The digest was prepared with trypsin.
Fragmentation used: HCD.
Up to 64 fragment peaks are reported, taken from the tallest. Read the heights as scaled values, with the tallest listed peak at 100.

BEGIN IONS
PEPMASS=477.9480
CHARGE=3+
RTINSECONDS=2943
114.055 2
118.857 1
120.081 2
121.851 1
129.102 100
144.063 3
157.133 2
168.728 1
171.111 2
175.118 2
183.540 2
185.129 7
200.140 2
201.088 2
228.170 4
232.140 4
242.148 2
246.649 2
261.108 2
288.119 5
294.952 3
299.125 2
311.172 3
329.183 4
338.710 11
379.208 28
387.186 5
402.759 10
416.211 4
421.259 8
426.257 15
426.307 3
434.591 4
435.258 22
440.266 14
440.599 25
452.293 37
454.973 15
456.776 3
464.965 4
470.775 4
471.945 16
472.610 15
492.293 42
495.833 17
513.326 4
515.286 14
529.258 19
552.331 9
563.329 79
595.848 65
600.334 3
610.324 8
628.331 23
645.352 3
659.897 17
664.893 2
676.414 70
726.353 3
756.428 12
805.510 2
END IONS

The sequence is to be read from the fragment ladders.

The precursor at m/z 477.9480 with charge 3+ has a neutral mass of 1430.822 Da.

y series, read from the C-terminus, starting from water plus a proton (19.018):
y1 175.118: +156.100 = R
y2 232.140: +57.022 = G
y3 379.208: +147.068 = F
y4 492.293: +113.085 = L/I
y5 563.329: +71.036 = A
y6 676.414: +113.085 = L/I
Mass difference, last y ion to MH+: 755.42 = a gap of unknown composition

In the b series, reading runs from the N-terminus and begins at a proton (1.007):
b1 114.055: +113.048 = A with the terminal +42.01
b2 242.148: +128.093 = K
b3 329.183: +87.035 = S
b5 529.258: +200.075 = maybe A + E; order not shown
b6 628.331: +99.073 = V
b7 756.428: +128.097 = K

Sequence with mass gaps: [Acetyl]-AKS{200.075}VKLALFGR. L is written for L/I.

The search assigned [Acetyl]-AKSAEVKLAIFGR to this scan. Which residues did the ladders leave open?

200.075 Da is AE, whose residues add up to 200.080.
Peptide mass: 1430.825 Da (calculated).

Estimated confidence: 0.99
What each peak is: b1 at 114.055 | imm F at 120.081 | int. LA-28 at 157.133 | y1 at 175.118 | int. LA at 185.129 | int. AE at 201.088 | int. VK at 228.170 | y2 at 232.140 | b2 at 242.148 | y4^2 at 246.649 | int. SAE at 288.119 | b3-18 at 311.172 | b3 at 329.183 | y6^2 at 338.710 | y3 at 379.208 | int. SAEV at 387.186 | y7^2 at 402.759 | int. KSAE at 416.211 | b8-18^2 at 426.257 | int. KLAI at 426.307 | b8^2 at 435.258 | y12^3 at 440.266 | y8^2 at 452.293 | b9^2 at 470.775 | precursor-18^3 at 471.945 | y4 at 492.293 | b5 at 529.258 | y10^2 at 552.331 | y5 at 563.329 | y11^2 at 595.848 | a6 at 600.334 | b6-18 at 610.324 | b6 at 628.331 | y12^2 at 659.897 | y6 at 676.414 | b7 at 756.428